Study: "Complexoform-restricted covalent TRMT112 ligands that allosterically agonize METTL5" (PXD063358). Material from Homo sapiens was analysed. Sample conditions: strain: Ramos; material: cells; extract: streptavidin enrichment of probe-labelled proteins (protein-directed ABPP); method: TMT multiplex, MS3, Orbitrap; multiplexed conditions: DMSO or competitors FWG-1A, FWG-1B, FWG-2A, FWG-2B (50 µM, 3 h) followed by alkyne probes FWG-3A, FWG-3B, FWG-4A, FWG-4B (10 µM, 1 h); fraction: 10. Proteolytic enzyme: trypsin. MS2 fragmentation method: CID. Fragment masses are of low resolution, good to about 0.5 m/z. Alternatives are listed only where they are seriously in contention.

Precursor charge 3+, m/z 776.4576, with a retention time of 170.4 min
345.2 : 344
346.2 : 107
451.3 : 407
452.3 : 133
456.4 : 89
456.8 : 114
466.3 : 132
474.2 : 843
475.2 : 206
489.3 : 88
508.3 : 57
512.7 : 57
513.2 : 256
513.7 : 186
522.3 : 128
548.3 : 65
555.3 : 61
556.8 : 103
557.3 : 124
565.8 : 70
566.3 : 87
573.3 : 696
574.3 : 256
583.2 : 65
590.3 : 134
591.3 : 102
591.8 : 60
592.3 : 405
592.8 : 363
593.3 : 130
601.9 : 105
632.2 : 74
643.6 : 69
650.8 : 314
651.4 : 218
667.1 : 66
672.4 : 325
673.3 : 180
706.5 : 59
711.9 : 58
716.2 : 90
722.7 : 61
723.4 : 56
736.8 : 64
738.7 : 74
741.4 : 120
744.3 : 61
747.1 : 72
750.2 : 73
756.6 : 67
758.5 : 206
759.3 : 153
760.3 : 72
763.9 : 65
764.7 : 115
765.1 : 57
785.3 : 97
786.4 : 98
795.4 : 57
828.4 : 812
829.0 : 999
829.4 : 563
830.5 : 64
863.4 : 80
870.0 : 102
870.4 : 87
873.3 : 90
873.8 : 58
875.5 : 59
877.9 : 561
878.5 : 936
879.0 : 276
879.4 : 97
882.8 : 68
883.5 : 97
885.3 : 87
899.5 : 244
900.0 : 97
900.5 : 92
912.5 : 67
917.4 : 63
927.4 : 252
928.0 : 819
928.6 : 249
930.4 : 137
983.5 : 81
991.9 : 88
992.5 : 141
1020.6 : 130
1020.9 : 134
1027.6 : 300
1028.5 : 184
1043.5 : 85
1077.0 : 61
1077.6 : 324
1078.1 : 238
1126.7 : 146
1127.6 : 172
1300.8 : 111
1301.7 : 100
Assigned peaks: 345.2 = y3 +GLR; 474.2 = y4 +E; 573.3 = y5 +V; 672.4 = y6 +V; 899.5 = y8 +NL; 1027.6 = y9 +Q; 1126.7 = y10 +V; 750.2 = y14²⁺; 870.0 = y17²⁺ +PAA; 489.3 = b2 +(tmtpro)-AL; 758.5 = b5 +TPA; 1043.5 = b8 +ATL; 1300.8 = b11 +SAV; 650.8 = b11²⁺; 829.0 = b14²⁺ +QNL; 878.5 = b15²⁺ +V; 928.0 = b16²⁺ +V; 992.5 = b17²⁺ +E; 1020.6 = b18²⁺ +G; 1077.6 = b19²⁺ +L; 912.5 = b7-H2O; 592.3 = b10-H2O²⁺; 590.3 = b3 or y11-H2O²⁺; 475.2 = y4 iso1; 574.3 = y5 iso1; 673.3 = y6 iso1; 1028.5 = y9 iso1; 1301.7 = b11 iso1
Candidate sequences:
1) (tmtpro)-ALTPAATLSAVQNLVVEGLR, confident
Calculated monoisotopic mass: 2326.3545 Da
Intensity explained: 48%
Bonds covered: 14 of 19
From protein: AMSH-like protease (STAMBPL1, Q96FJ0)
Location: 248-267
Taxon: Homo sapiens
Stretches of unproven order: A1-L2, P4-A5, T7-L8, S9-A10, N13-L14